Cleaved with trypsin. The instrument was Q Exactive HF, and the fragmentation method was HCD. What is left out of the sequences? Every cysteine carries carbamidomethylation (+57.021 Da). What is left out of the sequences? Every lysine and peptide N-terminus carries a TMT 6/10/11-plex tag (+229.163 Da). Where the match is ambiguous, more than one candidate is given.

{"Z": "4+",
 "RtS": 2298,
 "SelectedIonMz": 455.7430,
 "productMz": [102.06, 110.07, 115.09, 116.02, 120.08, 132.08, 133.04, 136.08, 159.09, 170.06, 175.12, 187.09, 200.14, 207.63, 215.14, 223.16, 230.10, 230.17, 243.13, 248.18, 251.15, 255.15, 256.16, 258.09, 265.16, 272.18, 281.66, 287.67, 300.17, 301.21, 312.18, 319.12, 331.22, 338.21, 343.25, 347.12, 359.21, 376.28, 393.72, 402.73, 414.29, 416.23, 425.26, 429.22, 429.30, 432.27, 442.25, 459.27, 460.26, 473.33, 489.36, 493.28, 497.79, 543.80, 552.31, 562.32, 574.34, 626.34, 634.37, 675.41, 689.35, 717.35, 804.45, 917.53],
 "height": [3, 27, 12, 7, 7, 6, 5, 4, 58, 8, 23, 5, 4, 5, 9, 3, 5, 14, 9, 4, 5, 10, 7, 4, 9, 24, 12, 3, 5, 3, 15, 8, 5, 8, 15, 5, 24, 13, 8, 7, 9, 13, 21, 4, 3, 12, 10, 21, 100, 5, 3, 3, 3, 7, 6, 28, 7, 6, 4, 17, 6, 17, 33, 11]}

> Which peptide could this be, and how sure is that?
ETPCWIEIHLHR (secure, 99%)

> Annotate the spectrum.
102.06: imm E | 110.07: imm H | 133.04: imm C(cam) | 159.09: imm W | 175.12: y1 | 215.14: int(IE-CO) | 223.16: int(IH-CO) | 230.10: int(PC-CO) | 230.17: intact tag | 243.13: int(IE) | 251.15: int(IH) | 258.09: int(PC) | 272.18: int(WI-CO) | 281.66: y4^2 | 300.17: int(WI) | 312.18: y2 | 319.12: int(CW-CO) | 331.22: a1 | 338.21: y5^2 | 347.12: int(CW) | 359.21: b1 | 393.72: y6-H2O^2 | 402.73: y6^2 | 425.26: y3 | 429.22: int(WIE) | 432.27: a2 | 442.25: b2-H2O | 459.27: y7^2 | 460.26: b2 | 493.28: int(IEIH) | 543.80: y8-NH3^2 | 552.31: y8^2 | 562.32: y4 | 675.41: y5 | 689.35: b9-H2O^2 | 717.35: b4 | 804.45: y6 | 917.53: y7

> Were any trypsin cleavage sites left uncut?
None were missed.

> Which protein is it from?
Mothers against decapentaplegic homolog 4 (Smad4, O70437), residues 520 to 531.

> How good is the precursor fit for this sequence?
The deviation from the calculated m/z of 455.7423 is +1.5 ppm.

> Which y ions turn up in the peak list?
y1, y2, y3, y4, y5, y6, y7 and y8.